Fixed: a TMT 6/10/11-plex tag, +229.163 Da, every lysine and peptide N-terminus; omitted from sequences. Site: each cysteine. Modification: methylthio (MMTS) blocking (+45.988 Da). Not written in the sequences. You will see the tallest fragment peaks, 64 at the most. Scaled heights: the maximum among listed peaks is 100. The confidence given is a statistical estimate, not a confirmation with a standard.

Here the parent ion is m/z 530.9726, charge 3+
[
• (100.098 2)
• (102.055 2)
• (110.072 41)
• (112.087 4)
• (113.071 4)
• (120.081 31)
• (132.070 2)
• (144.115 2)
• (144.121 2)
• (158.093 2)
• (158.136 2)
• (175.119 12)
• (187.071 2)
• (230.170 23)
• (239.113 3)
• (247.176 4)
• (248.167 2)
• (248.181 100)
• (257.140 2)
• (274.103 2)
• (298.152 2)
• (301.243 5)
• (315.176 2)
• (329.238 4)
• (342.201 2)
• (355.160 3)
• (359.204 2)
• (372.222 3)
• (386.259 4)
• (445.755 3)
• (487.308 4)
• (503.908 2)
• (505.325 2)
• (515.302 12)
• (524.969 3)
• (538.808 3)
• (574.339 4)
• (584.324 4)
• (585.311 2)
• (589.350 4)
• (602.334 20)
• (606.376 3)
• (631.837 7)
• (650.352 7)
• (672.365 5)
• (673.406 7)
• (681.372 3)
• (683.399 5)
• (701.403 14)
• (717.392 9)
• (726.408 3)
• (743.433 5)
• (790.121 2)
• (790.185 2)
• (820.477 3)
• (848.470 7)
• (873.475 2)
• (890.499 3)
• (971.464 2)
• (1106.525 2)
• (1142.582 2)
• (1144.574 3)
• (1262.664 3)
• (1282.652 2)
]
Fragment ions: tag ion 230.170 | y1 175.119 | y11++ 631.837 | a1 301.243 | b2 386.259 | b1 329.238 | imm R-NH3 112.087 | y11 1262.664 | precursor-H2O+++ 524.969 | y1-NH3 158.093 | imm E 102.055
Top candidate: VGMLALEM[Oxidation]LGRR
How sure: 0.85
PTMs: oxidation on M8
Formula: C65[13C]4H124N19[15N]O18S2
Precursor error: +0.7 ppm
Cleavages seen: 3 of 11
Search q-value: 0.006
Precursor neutral mass: 1589.896 Da
Order not shown by the fragments: M3-R11

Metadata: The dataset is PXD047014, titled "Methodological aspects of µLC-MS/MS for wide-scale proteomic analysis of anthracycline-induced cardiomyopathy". This one is from Oryctolagus cuniculus. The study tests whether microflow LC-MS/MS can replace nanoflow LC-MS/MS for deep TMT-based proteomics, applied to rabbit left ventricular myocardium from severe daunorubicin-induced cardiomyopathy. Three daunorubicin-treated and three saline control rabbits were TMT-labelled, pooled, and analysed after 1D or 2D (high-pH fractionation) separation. Sample details: strain: New Zealand White; material: left ventricular myocardium; tmt channels: daunorubicin-treated and saline control, 3 animals each. Digestion protease: trypsin. The spectra come from Q Exactive, and fragmentation was by HCD.